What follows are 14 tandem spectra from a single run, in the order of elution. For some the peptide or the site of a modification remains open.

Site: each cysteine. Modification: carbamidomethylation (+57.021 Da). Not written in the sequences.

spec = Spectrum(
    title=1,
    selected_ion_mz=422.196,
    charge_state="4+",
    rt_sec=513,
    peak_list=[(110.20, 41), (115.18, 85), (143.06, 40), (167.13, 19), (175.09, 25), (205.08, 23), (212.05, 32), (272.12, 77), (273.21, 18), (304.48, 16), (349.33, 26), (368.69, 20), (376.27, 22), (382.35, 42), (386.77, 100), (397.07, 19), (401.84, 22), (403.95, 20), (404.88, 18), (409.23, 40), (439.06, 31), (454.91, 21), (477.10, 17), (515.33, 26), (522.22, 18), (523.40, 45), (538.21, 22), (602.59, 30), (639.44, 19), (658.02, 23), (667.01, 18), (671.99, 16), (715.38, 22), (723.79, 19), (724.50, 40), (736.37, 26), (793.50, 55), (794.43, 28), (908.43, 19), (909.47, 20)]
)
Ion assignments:
y1 +R	175.09
y2 +P	272.12
y3 +H	409.23
y3^2+	205.08
y4 +E	538.21
y6 +PT	736.37
y6^2+	368.69
y7 +G	793.50
y12^2+	667.01
y13^2+ +N	723.79
b2 +AA	143.06
a2	115.18
a3	212.05
b11-H2O^2+ or y14^3+	515.33
b13^2+ or y5	639.44
immonium H	110.20
y7 isotope	794.43
Possible peptides:
1. AAPNDGTHEGPTEHPR	firm
Cleavages seen: 9 of 15 | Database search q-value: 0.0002

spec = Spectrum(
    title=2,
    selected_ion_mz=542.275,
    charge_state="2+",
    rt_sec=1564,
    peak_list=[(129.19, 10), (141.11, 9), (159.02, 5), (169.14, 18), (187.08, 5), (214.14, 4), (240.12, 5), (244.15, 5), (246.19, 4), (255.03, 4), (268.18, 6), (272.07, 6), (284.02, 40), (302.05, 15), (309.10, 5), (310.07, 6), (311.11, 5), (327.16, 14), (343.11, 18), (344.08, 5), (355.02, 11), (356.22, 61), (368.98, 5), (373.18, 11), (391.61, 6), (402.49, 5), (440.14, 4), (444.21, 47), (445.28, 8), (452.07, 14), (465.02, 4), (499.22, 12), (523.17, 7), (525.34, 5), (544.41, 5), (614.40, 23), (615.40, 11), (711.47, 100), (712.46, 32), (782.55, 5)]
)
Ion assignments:
y2 +PR	272.07
y3 +A	343.11
y4 +T	444.21
y6 +AV	614.40
y7 +P	711.47
y7^2+	356.22
y8 +A	782.55
b2 +EG	187.08
b3 +D	302.05
b4 +A	373.18
y2-NH3	255.03
y5-H2O	525.34
b2-H2O	169.14
b3-H2O	284.02
b4-H2O	355.02
b5-H2O	452.07
b6-H2O	523.17
a2	159.02
y4 isotope	445.28
y6 isotope	615.40
y7 isotope	712.46
Possible peptides:
1. EGDAPAVTAPR	firm
Cleavages seen: 7 of 10 | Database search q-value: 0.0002

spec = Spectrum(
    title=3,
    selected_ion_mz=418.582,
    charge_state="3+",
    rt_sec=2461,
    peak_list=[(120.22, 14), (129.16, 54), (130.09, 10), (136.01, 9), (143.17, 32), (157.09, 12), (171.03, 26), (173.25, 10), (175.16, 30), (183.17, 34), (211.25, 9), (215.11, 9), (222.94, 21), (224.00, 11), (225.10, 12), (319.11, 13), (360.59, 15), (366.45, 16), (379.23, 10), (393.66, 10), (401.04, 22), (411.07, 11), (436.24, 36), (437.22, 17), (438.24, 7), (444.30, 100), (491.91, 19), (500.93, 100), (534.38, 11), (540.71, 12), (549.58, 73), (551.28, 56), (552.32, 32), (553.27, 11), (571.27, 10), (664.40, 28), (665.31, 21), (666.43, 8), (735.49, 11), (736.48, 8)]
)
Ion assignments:
y1 +R	175.16
y3 +LR	444.30
y3^2+	222.94
y8^2+	500.93
y9^2+ +P	549.58
a2	129.16
b2 or y1-H2O	157.09
Possible peptides:
1. GVPLTVNELRR	firm
Cleavages seen: 4 of 10 | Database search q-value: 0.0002

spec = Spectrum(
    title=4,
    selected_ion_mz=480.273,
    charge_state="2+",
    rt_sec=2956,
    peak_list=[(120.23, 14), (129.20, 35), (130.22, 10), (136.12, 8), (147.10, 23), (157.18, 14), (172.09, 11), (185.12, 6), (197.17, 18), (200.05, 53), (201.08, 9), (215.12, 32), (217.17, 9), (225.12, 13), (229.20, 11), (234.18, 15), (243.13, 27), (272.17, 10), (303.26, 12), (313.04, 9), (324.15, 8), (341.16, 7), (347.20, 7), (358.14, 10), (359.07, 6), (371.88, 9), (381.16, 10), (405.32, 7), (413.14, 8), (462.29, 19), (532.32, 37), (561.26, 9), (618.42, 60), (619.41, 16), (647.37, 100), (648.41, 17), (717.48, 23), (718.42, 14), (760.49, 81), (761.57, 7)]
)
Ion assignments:
y1 +K	147.10
y2 +S	234.18
y3 +L	347.20
y4 +D	462.29
y5 +V	561.26
y6 +G	618.42
y7 +V	717.48
b2 +EL	243.13
y1-H2O	129.20
y2-NH3	217.17
b2-H2O	225.12
b3-H2O	324.15
b4-H2O	381.16
a2	215.12
y6 isotope	619.41
y7 isotope	718.42
Possible peptides:
1. ELVGVDLSK	firm
Cleavages seen: 7 of 8 | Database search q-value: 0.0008

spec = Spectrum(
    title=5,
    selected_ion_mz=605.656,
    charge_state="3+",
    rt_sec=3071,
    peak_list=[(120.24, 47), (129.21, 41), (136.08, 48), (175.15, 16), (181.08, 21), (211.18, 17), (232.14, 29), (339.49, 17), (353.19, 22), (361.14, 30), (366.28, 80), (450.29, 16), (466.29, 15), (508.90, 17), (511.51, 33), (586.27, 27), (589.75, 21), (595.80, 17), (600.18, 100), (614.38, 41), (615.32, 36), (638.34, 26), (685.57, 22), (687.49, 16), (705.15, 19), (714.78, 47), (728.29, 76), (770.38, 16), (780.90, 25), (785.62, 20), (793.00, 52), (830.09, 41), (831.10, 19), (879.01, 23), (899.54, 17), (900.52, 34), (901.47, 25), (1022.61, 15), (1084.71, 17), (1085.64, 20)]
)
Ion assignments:
y1 +R	175.15
y2 +G	232.14
y3 +E	361.14
y3^2+	181.08
y6^2+ +VRD	366.28
y10^2+	589.75
y15^2+	830.09
b6	638.34
b7 +F	785.62
b10 +LGE	1084.71
b13^2+ +VRD	728.29
immonium F	120.24
Possible peptides:
1. RVGPVEFLGEVRDEGR	firm
Cleavages seen: 7 of 15 | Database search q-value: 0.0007

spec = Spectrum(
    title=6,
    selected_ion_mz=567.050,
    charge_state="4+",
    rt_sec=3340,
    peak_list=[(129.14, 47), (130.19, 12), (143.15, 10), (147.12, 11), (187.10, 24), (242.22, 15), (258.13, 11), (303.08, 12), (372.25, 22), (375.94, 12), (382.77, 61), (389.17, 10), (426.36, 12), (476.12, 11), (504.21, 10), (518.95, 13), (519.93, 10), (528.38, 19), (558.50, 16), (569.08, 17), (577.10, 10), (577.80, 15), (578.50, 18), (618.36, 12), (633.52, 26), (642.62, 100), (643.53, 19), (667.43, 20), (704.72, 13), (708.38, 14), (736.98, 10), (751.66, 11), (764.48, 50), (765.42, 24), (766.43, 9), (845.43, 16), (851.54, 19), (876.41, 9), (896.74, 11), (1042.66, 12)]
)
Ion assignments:
y1 +K	147.12
y3 +LE	389.17
y4 +D	504.21
y5 +Y	667.43
y6 +P	764.48
y6^2+	382.77
y7 +S	851.54
y7^2+	426.36
b2 +IK	242.22
b10^2+	528.38
b11^2+ +V	577.80
b12^2+ +E	642.62
b13^2+ +M	708.38
b14^2+ +S	751.66
y1-H2O	129.14
y2-H2O	258.13
y3-NH3	372.25
y16-H2O^2+	896.74
b11-H2O^2+	569.08
b12-H2O^2+	633.52
y6 isotope	765.42
Possible peptides:
1. IKTLAGDRVTVEMSPYDLEK	firm
Cleavages seen: 10 of 19 | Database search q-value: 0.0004

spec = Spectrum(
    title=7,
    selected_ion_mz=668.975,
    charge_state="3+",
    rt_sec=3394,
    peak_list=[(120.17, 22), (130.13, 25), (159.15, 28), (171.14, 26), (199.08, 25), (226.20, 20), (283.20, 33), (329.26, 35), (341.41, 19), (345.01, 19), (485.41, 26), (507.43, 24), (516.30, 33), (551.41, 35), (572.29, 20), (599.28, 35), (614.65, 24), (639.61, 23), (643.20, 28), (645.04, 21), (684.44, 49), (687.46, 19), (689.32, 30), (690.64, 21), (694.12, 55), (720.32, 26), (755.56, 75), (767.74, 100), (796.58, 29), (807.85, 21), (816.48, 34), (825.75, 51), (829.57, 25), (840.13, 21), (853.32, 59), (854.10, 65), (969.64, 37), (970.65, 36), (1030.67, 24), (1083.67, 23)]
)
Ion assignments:
y3 +PGR	329.26
y6 +GGE	572.29
y7 +D	687.46
y10 +PGK	969.64
y10^2+	485.41
y12^2+ +QM	614.65
y13^2+ +G	643.20
y14^2+ +T	694.12
y15^2+ +F	767.74
y17^2+ +GD	853.32
b7	720.32
a2	159.15
immonium F	120.17
Possible peptides:
1. DALGDFTGQMPGKDGGEPGR	good
Cleavages seen: 9 of 19 | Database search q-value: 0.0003

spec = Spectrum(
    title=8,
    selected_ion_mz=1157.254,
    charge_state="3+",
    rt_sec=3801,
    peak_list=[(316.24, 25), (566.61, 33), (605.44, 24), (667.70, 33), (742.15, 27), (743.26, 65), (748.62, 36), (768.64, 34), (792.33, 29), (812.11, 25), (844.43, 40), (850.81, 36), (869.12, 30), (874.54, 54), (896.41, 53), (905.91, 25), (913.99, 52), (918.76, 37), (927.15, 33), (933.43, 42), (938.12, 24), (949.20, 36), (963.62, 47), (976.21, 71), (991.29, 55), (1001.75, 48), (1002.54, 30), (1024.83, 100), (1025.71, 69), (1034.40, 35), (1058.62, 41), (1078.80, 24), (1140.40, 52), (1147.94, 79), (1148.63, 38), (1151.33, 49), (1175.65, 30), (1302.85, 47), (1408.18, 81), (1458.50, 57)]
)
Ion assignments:
y16^2+	927.15
y17^2+ +Q	991.29
y24^2+	1302.85
y24^3+	869.12
y27^2+ +TPL	1458.50
b9	963.62
b10 +A	1034.40
b19^2+	1001.75
y26^2+ or b27-H2O^2+	1408.18
p-H2O^3+	1151.33
Possible peptides:
1. QLGQQTPLPASPEAAQLDRVPNPHADTDYLAR	good
Cleavages seen: 7 of 31 | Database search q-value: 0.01

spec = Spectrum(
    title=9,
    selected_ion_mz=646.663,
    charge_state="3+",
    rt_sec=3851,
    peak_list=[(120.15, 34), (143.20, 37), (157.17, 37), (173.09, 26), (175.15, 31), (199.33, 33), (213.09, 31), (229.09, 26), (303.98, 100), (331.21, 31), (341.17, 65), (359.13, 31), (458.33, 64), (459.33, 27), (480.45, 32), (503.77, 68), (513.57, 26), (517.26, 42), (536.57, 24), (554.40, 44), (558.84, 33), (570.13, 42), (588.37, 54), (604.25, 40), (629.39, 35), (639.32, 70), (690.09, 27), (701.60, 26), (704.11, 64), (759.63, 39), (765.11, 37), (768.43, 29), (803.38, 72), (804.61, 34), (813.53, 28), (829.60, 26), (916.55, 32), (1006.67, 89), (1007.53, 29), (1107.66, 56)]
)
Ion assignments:
y1 +R	175.15
y5	517.26
y6 +A	588.37
y7 +I	701.60
y10 +PAH	1006.67
y10^2+	503.77
y11 +T	1107.66
y11^2+	554.40
y12^2+ +V	604.25
y13^2+ +A	639.32
y14^2+ +E	704.11
y15^2+ +E	768.43
b2 +DG	173.09
y1-H2O	157.17
b8-H2O	813.53
b3 or y9^3+	303.98
y10 isotope	1007.53
Possible peptides:
1. DGMVEEAVTPAHIAGVVSR	firm
Cleavages seen: 11 of 18 | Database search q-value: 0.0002

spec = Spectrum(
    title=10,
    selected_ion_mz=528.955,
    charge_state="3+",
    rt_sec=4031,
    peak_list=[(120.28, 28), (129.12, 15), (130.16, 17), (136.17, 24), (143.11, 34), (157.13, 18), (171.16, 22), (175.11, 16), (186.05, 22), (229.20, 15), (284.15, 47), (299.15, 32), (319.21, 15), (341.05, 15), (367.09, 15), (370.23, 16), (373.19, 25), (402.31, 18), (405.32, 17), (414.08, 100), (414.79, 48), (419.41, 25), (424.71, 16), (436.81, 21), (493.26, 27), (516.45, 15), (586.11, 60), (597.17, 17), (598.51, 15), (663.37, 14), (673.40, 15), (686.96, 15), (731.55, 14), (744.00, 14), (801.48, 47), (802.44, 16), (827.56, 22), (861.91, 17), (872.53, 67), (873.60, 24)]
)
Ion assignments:
y1 +R	175.11
y3 +PT	373.19
y5 +SH	597.17
y5^2+	299.15
y7 +GF	801.48
y8 +A	872.53
y8^2+	436.81
y11^2+ +NAI	586.11
y1-H2O	157.13
b3-H2O	284.15
y9^2+ or y4-NH3	493.26
immonium F	120.28
y7 isotope	802.44
y8 isotope	873.60
Possible peptides:
1. STLLNAIAGFSHPTR	firm
Cleavages seen: 6 of 14 | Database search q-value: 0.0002

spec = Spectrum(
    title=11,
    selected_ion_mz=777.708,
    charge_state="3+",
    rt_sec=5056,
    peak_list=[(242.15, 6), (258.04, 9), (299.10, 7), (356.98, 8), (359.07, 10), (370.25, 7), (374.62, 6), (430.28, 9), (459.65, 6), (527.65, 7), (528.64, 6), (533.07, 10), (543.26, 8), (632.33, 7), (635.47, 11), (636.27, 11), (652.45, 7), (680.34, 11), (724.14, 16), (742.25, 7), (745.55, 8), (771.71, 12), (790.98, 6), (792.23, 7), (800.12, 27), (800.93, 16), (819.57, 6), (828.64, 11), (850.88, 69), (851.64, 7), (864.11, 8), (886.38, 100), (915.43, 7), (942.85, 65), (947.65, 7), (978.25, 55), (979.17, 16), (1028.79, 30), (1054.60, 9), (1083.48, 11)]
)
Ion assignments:
y5	635.47
y9	1083.48
y13^2+	800.12
y14^2+ +T	850.88
y15^2+ +A	886.38
y16^2+ +L	942.85
y17^2+ +A	978.25
y17^3+	652.45
y18^2+ +T	1028.79
b7	632.33
y13-H2O^2+	790.98
b3-H2O	258.04
b4-H2O	359.07
b5-H2O	430.28
b6-H2O	543.26
y18-H2O^3+ or y18-NH3^3+	680.34
p-H2O^3+	771.71
Possible peptides:
1. GSMTALATPFRDGEFDELAFR	good
Cleavages seen: 8 of 20 | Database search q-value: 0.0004

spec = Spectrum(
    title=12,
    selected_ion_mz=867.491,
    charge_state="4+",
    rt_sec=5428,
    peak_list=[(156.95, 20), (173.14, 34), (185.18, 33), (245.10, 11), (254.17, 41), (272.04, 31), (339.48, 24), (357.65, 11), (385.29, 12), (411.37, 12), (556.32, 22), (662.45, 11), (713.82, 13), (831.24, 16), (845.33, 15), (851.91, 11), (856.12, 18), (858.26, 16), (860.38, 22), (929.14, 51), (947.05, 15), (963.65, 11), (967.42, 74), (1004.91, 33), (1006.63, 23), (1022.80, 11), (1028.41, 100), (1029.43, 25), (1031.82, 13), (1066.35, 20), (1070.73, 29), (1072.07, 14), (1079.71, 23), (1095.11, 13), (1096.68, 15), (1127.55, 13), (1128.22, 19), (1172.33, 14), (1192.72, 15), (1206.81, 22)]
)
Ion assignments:
y6	556.32
y11	1079.71
y12 +L	1192.72
y20^2+	1006.63
y21^2+ +K	1070.73
y30^3+	1004.91
y31^3+ +A	1028.41
y32^3+ +I	1066.35
y33^3+ +S	1095.11
b2 +LA	185.18
b3 +S	272.04
b4 +I	385.29
b3-H2O	254.17
y17^2+ or y9	845.33
b12 or y22^2+	1127.55
Possible peptides:
1. LASIALDGTDVASIKPLLKGPTLLAYSSDPVAAAK	good
Cleavages seen: 9 of 34 | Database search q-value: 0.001

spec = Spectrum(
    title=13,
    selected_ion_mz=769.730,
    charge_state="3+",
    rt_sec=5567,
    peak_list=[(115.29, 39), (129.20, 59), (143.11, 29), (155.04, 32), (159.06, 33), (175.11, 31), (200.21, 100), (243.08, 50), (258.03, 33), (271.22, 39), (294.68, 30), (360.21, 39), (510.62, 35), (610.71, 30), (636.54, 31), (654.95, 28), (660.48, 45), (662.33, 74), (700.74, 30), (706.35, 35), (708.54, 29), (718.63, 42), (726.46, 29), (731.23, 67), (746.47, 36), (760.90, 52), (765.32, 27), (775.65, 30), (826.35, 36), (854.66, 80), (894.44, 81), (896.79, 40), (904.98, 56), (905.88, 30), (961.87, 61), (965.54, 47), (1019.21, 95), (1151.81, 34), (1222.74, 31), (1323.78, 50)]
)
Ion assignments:
y1 +R	175.11
y3 +GK	360.21
y7	660.48
y9 +YA	894.44
y10 +A	965.54
y11 +W	1151.81
y12 +A	1222.74
y13 +T	1323.78
y13^2+	662.33
y15^2+ +LL	775.65
y16^2+ +T	826.35
y17^2+ +G	854.66
y18^2+ +T	904.98
y19^2+ +L	961.87
y20^2+ +D	1019.21
b2 +GA	129.20
b3 +A	200.21
b4 +A	271.22
immonium W	159.06
Possible peptides:
1. GAAADLTGTLLTAWAYAGAGDGKR	firm
Cleavages seen: 16 of 23 | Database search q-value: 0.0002

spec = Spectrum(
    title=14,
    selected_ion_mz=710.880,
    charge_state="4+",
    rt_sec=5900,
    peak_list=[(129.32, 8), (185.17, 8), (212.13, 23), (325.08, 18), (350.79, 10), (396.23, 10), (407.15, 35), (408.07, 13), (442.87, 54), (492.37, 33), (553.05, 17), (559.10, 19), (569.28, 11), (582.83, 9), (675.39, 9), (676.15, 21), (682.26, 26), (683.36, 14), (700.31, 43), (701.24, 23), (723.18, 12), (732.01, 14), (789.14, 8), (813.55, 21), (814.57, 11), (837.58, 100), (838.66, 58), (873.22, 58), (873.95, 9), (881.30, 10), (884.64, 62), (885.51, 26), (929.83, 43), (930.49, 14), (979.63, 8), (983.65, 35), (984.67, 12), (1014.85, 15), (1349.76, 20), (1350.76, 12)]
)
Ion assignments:
y4	559.10
b5	569.28
b6 +L	682.26
b7 +M	813.55
b7^2+	407.15
b3-H2O	325.08
b6 isotope	683.36
b7 isotope	814.57
Possible peptides:
1. ADRPELMPLDEHLAALLNPALNRNR picked at isotope +1	tentative
2. VEGLNGGADDYILKPMPLDELVARVR	speculative
Different peptides fit this precursor.

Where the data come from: Sample source (organism): Methylorubrum extorquens PA1. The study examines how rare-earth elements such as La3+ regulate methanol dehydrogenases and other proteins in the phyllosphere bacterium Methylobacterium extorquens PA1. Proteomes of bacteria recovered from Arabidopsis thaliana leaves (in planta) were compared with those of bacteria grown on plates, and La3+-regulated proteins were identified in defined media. Sample details: strain: PA1; material: bacterial cells. Protein digestion was performed with trypsin. Which instrument and fragmentation? Orbitrap Fusion and HCD. Low-resolution MS/MS; allow 0.5 m/z on fragment masses.